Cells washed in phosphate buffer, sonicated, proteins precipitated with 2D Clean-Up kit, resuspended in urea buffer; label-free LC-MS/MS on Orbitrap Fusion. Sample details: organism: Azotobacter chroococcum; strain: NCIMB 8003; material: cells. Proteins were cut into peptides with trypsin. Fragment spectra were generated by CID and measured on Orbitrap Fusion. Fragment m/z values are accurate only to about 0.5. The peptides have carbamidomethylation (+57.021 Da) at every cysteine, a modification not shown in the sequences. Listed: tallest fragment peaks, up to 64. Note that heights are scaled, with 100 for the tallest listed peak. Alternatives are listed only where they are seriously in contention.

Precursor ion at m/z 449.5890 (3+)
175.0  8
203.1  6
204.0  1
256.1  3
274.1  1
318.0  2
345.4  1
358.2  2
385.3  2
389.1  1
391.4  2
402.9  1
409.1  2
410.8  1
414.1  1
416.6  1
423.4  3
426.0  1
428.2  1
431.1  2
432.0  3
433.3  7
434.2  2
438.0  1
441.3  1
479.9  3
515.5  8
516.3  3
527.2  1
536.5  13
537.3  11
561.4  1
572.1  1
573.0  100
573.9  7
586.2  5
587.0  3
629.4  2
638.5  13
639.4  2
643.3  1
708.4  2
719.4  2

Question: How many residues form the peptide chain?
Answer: It has 12 residues.

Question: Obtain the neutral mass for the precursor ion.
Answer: Taking the proton mass 1.00728 off the m/z and then multiplying by 3 gives 1345.745 Da.

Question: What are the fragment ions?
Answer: y7(2+) (423.4), y8(2+) (479.9), y9(2+) (515.5), y10(2+) (573.0), y11(2+) (638.5), b2 (203.1), b3 (318.0), b10(2+) (536.5), y3-18 (385.3), a2 (175.0)

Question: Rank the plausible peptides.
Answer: AMDALLSELKQK, probability 0.99